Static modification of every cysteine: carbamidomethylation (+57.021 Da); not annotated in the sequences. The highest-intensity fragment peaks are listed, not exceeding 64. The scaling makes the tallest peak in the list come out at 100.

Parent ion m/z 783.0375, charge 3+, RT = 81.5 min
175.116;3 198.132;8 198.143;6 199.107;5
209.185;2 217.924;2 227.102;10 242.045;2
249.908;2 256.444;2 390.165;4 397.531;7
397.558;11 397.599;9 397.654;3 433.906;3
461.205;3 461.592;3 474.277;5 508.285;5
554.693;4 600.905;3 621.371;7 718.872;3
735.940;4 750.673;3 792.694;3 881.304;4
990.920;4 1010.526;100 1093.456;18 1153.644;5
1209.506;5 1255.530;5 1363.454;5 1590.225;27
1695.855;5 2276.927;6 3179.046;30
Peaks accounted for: 175.116 -> y1 +R, 508.285 -> y4 +SFV, 621.371 -> y5 +L, 1010.526 -> y8 +PEY, 1093.456 -> b9, 390.165 -> internal-PEY
Sequence: VLIM(+15.99)DTCEDMIPEYLSFVR 80%; or VLIMDTCEDM(+15.99)IPEYLSFVR 10%
The site of the modification is ambiguous.

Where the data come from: Species of origin: Schistosoma mansoni. Conditions of this sample: material: esophageal fragment of adult worm; time: adult, 45 days after mouse infection. The digesting enzyme was trypsin. Instrument: Q Exactive HF.